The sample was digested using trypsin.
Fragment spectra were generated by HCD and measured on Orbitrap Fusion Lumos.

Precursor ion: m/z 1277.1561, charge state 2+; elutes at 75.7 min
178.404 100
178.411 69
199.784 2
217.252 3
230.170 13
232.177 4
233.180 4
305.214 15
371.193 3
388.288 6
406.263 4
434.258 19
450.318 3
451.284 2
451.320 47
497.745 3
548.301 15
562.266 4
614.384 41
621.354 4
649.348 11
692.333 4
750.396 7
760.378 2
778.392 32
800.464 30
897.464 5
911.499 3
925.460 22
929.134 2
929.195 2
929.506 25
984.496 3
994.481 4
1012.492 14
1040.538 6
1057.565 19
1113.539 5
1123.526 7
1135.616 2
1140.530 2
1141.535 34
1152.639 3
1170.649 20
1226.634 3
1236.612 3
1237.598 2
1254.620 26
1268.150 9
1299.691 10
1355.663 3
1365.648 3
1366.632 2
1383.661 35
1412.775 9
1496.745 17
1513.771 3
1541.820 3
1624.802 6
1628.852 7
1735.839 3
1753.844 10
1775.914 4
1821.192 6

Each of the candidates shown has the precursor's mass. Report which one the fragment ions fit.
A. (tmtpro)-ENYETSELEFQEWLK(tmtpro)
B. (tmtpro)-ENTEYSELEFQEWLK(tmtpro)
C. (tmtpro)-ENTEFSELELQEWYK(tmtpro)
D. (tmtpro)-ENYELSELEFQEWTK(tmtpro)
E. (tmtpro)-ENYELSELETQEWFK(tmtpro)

C, sequence (tmtpro)-ENTEFSELELQEWYK(tmtpro). b and y ion matches: 3 for A, 6 for B, 23 for C, 5 for D and 5 for E.

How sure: near certain
Labelled peaks: y1 451.320, y2 614.384, b9 1383.661, b7 1141.535, b4 778.392, y3 800.464, b8 1254.620, y4 929.506, b5 925.460, y6 1170.649, y5 1057.565, b1 434.258, b10 1496.745, b2 548.301, cleaved tag 305.214, b6 1012.492, b3 649.348, y7 1299.691, b12 1753.844, y8 1412.775, prec-H2O^2 1268.150, a4 750.396, y10 1628.852, b7-H2O 1123.526, b11 1624.802, y5-NH3 1040.538, a5 897.464, a7 1113.539, a3 621.354, a1 406.263, b6-H2O 994.481, y11 1775.914, internal ELQ 371.193, a9 1355.663, y9 1541.820, y6-H2O 1152.639, b12-H2O 1735.839, a6 984.496, b9-H2O 1365.648, y4-H2O 911.499, b8-H2O 1236.612, b4-H2O 760.378, b8-NH3 1237.598, b9-NH3 1366.632